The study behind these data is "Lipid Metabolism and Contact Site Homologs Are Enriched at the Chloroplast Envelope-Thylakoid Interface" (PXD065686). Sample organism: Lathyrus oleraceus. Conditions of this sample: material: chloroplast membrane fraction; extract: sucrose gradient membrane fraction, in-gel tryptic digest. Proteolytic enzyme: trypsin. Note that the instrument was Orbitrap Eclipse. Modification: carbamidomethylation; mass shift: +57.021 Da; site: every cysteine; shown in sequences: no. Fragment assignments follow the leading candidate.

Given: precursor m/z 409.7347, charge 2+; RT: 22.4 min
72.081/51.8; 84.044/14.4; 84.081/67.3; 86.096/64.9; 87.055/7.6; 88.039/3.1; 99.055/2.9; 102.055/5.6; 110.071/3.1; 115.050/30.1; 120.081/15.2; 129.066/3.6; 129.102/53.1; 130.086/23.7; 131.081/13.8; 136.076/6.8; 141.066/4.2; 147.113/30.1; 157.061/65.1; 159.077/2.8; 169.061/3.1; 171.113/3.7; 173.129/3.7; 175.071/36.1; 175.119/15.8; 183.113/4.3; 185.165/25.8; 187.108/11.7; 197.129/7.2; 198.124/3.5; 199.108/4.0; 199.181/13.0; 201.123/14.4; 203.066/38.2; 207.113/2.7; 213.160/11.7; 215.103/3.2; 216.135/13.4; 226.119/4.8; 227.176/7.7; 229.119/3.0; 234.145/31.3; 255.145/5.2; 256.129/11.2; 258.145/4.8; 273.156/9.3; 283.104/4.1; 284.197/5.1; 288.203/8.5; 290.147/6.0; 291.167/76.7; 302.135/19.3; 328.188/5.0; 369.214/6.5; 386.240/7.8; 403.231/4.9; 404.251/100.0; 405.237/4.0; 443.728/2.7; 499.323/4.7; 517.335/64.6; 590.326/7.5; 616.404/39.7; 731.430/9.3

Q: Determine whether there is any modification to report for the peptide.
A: None.

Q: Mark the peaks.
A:
147.113  y1
234.145  y2
291.167  y3
404.251  y4
517.335  y5
616.404  y6
731.430  y7
203.066  b2
302.135  b3
129.102  y1-H2O
130.086  y1-NH3
216.135  y2-H2O
273.156  y3-H2O
386.240  y4-H2O
499.323  y5-H2O
175.071  a2
171.113  internal LG
185.165  internal VI-CO
187.108  internal DV-CO
199.181  internal IL-CO
213.160  internal VI
215.103  internal DV
227.176  internal IL
258.145  internal LGS
284.197  internal ILG
328.188  internal DVI
72.081  V immonium
84.081  K-NH3 immonium
86.096  L/I immonium
88.039  D immonium

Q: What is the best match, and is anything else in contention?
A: SDVILGSK
Conf.: high, 99%

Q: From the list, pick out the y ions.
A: y1, y2, y3, y4, y5, y6 and y7.

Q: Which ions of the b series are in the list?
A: b2 and b3.

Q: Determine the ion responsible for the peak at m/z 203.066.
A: At m/z 203.066: b2, corresponding to the first 2 residues (SD), charge 1+.